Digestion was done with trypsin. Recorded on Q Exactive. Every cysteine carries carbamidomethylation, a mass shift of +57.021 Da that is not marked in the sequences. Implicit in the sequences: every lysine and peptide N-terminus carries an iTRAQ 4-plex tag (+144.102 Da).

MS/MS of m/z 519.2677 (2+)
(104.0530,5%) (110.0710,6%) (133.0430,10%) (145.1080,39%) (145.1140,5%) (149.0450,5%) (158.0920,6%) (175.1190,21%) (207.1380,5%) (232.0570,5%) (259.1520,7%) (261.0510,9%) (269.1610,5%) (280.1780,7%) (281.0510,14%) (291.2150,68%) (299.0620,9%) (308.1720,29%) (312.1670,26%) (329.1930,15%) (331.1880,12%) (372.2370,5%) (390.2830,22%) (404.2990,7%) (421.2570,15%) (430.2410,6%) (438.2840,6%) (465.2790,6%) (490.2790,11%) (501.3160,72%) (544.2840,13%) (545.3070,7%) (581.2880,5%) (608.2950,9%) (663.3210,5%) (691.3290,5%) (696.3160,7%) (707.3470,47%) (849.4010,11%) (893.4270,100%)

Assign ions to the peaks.
mz,ion
175.12,y1 +R
329.19,y3 +PG
430.24,y4 +T
544.28,y5 +N
707.35,y6 +Y
331.19,b1 +W
608.30,b3 +YN
158.09,y1-NH3
312.17,y3-NH3
691.33,b4-H2O
145.11,intact tag

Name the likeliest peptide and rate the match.
WYNTPGR
Confidence: confident
Alternative assignments: n/a

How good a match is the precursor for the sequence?
That is an error of -0.4 ppm, since the calculated m/z is 519.2679.

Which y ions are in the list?
y1, y3, y4, y5 and y6.

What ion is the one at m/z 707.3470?
Assignment for m/z 707.3470: y6, i.e. the last 6 residues (YNTPGR), charge 1+.

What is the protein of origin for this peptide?
Predicted gene, 56924 (Gm56924, A0A8V5KY98), residues 81 to 87.